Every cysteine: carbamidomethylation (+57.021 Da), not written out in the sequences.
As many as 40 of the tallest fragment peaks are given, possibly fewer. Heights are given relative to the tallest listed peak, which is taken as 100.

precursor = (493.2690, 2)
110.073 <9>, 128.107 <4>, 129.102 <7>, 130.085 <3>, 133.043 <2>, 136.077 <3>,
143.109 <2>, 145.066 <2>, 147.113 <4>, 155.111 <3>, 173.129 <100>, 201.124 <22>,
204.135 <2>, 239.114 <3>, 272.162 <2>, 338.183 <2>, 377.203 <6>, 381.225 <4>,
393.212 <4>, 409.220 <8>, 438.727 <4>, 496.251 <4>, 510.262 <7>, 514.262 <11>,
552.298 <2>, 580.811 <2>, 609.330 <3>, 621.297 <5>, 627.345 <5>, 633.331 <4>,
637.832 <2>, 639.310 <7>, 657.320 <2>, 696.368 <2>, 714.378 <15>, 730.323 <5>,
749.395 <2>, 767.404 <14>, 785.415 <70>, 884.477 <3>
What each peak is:
ion	m/z
y1 +K	147.11
y3 +TE	377.20
y4 +H	514.26
y5 +L	627.35
y6 +S	714.38
y7 +A	785.42
y7++	393.21
y8 +V	884.48
b2 +TV	201.12
b3 +A	272.16
b6 +SLH	609.33
y1-H2O	129.10
y1-NH3	130.09
y4-H2O	496.25
y6-H2O	696.37
y7-H2O	767.40
a2	173.13
HT internal	239.11
SLH internal	338.18
ASLH internal	409.22
Imm-H	110.07
Candidates, best first:
* TVASLHTEK [very high]
PTMs: none; Elemental formula: C42H72N12O15; Calculated mass: 984.5240 Da; Explained intensity: 82%; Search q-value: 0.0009; Source protein: Apolipoprotein B-100 (APOB, P04114); Species: Homo sapiens; Neutral mass: 984.523 Da; Specificity: one end was not made by the enzyme

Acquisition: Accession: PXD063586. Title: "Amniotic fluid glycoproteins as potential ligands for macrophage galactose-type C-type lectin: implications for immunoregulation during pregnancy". Organism(s): Homo sapiens. Conditions of this sample: material: amniotic fluid. The proteins had been digested by trypsin. Mass spectrometer: Orbitrap Exploris 480.